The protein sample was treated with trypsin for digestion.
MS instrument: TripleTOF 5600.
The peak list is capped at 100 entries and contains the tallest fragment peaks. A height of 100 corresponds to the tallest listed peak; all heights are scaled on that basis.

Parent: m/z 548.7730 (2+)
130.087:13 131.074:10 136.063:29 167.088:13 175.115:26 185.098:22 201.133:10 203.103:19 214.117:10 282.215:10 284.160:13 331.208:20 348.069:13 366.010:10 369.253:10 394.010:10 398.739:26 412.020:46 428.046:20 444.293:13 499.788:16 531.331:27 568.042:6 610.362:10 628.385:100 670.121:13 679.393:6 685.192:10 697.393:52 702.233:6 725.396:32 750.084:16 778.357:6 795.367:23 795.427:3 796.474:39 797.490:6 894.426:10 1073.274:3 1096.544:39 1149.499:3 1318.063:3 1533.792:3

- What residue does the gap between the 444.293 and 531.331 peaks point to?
  Here the gap is 87.038, a match for serine (S) with its residue mass of 87.032.

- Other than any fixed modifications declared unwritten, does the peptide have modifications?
  Yes, the peptide bears phosphorylation on S4.

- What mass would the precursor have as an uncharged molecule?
  1095.531 Da, found by subtracting 1.00728 from the m/z and multiplying the difference by 2.

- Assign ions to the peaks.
  203.10 -> b2, 284.16 -> b3-H2O, 331.21 -> y3, 398.74 -> y8-H3PO4++, 444.29 -> y4, 499.79 -> prec-H3PO4++, 531.33 -> y5, 610.36 -> y6-H2O, 628.39 -> y6, 697.39 -> y7-H3PO4, 778.36 -> y7-NH3, 795.37 -> y7, 796.47 -> y8-H3PO4, 1096.54 -> prec

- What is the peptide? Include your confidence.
  TTVS(+79.97)PSLVGR
ID confidence: high

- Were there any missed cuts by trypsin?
  No site was missed.

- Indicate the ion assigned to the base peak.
  The ion at m/z 628.385 is y6, corresponding to the last 6 residues (PSLVGR), charge 1+.

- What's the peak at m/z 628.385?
  The ion y6 accounts for m/z 628.385: the last 6 residues (PSLVGR), charge 1+.

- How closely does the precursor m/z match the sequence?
  The calculated m/z equals 548.7735; accordingly, the error equals -1.0 ppm.